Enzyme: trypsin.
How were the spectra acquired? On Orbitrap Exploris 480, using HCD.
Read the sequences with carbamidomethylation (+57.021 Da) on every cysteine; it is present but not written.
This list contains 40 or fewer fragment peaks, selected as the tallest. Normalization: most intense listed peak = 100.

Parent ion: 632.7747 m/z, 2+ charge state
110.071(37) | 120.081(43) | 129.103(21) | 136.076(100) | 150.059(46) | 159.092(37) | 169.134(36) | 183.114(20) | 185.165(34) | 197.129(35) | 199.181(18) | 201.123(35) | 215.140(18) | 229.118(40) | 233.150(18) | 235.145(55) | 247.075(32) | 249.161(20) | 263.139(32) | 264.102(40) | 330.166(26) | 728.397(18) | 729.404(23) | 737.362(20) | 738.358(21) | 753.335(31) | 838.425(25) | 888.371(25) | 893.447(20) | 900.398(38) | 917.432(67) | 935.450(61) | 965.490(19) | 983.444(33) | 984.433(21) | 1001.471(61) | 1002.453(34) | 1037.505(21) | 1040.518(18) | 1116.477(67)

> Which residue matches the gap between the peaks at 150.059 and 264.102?
The gap comes to 114.043. The residue that fits is asparagine (N), residue mass 114.043.

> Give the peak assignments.
150.059 -> y1 +M, 264.102 -> y2 +N, 229.118 -> b2 +LD, 753.335 -> b6, 900.398 -> b7 +F, 247.075 -> y2-NH3, 983.444 -> b8-H2O, 984.433 -> b8-NH3, 201.123 -> a2, 110.071 -> immonium H, 120.081 -> immonium F, 159.092 -> immonium W

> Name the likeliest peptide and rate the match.
#1 LDWSHNFTNM	confident